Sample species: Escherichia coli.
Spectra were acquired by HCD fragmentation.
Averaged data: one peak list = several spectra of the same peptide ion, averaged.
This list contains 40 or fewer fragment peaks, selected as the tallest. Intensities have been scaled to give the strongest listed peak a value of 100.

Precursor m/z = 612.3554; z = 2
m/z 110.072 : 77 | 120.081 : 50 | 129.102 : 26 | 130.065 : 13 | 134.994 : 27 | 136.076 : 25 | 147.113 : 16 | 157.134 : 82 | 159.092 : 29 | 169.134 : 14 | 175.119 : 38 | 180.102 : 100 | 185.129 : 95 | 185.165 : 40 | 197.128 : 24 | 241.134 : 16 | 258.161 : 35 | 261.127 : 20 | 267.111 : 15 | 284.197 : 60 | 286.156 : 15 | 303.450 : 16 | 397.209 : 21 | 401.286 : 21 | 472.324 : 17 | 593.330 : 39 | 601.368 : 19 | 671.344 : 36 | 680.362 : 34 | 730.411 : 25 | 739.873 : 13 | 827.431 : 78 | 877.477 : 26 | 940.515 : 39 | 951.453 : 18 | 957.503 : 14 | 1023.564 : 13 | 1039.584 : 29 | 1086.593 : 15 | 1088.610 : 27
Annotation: 147.113 y1 +K, 397.209 y3 +YS, 593.330 y5 +PV, 680.362 y6 +S, 827.431 y7 +F, 940.515 y8 +L, 1039.584 y9 +V, 185.129 b2 +AI, 284.197 b3 +V, 129.102 y1-H2O, 157.134 a2, 169.134 PV-CO internal, 197.128 PV internal, 120.081 F immonium, 136.076 Y immonium
Best match: AIVLFSPVYSK
Probability: 99%
Other candidates: none
PTMs: none | Chemical formula: C60H94N12O15 | Source protein: Putative uncharacterized protein YjhR (yjhR, P39369)